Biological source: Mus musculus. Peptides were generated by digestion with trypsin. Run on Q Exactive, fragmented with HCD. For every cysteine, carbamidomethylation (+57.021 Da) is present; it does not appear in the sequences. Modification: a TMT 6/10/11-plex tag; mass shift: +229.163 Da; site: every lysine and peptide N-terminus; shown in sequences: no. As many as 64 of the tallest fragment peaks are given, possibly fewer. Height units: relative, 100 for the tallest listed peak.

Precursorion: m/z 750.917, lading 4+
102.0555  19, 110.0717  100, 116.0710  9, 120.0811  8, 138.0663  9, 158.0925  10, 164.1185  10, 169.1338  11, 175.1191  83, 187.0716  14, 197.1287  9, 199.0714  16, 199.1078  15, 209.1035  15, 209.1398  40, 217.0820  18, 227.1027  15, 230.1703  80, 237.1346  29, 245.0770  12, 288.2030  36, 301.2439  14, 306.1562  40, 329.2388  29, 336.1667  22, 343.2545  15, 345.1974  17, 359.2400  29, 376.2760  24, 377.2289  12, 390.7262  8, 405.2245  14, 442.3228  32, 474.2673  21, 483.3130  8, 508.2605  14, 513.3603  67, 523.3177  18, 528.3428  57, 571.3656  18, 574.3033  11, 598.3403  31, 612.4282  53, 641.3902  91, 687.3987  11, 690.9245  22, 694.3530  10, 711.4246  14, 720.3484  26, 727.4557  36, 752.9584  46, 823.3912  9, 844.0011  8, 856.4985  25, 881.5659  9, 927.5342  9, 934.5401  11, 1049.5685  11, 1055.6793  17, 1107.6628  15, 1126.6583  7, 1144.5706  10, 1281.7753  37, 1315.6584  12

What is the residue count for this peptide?
Peptide length = 24 residues.

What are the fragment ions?
y_1 +R = 175.1191; y_7 = 1055.6793; y_7^2+ = 528.3428; y_9 +PE = 1281.7753; y_9^2+ = 641.3902; y_10^2+ +V = 690.9245; b_1 +V = 329.2388; b_2 +L = 442.3228; b_3 +A = 513.3603; b_4 +V = 612.4282; b_5 +N[Deamidated] = 727.4557; b_6 +E = 856.4985; b_7 +A = 927.5342; b_11 = 1315.6584; y_1-NH3 = 158.0925; a_1 = 301.2439; int VP-CO = 169.1338; int GE = 187.0716; int VP = 197.1287; int ES-H2O = 199.0714; int PE-CO = 199.1078; int AH = 209.1035; int HV-CO = 209.1398; int ES = 217.0820; int PE = 227.1027; int HV = 237.1346; int N[Deamidated]E = 245.0770; int PAH = 306.1562; int PAHV = 405.2245; int PVLVKD = 881.5659; imm. E = 102.0555; imm. H = 110.0717; intact tag = 230.1703

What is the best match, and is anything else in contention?
VLAVN[Deamidated]EAGESDPAHVPEPVLVKDR (firm)

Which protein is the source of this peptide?
Titin (Ttn, A2ASS6), residues 18978 to 19001.

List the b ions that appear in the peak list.
b1, b2, b3, b4, b5, b6, b7 and b11.

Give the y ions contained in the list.
y1, y7, y9 and y10.